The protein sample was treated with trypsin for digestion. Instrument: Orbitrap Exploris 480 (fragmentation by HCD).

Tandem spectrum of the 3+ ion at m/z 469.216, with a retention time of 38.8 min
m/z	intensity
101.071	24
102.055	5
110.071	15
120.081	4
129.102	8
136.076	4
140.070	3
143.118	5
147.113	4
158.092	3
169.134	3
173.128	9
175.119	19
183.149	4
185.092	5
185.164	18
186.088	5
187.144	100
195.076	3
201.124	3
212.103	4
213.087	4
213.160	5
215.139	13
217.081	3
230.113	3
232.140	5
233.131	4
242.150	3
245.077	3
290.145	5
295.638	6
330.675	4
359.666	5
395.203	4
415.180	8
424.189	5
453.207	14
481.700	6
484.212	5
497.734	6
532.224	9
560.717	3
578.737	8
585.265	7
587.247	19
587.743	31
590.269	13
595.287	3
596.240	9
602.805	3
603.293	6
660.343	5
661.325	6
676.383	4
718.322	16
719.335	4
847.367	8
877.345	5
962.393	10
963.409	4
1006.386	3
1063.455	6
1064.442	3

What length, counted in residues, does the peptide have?
12 residues in total.

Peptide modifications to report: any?
No.

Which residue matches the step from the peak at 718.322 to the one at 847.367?
The gap comes to 129.045. The residue that fits is glutamate (E), residue mass 129.043.

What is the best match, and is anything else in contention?
TLQTDEGAHYDR, 0.99

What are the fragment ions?
101.071 -> imm Q | 102.055 -> imm E | 110.071 -> imm H | 136.076 -> imm Y | 158.092 -> y1-NH3 | 175.119 -> y1 | 187.144 -> a2 | 212.103 -> QT-H2O internal | 215.139 -> b2 | 217.081 -> TD internal | 230.113 -> QT internal | 242.150 -> LQ internal | 245.077 -> DE internal | 290.145 -> y2 | 295.638 -> y4^2+ | 359.666 -> y6^2+ | 415.180 -> y7-H2O^2+ | 424.189 -> y7^2+ | 453.207 -> y3 | 481.700 -> y8^2+ | 532.224 -> y9^2+ | 587.247 -> y10-H2O^2+ | 587.743 -> y10-NH3^2+ | 590.269 -> y4 | 718.322 -> y6 | 847.367 -> y7 | 962.393 -> y8

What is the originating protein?
3-isopropylmalate dehydratase large subunit (leuC, Q1MAJ9, Rhizobium johnstonii), residues 267 to 278 (shared; other genes: 1).

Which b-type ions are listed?
b2.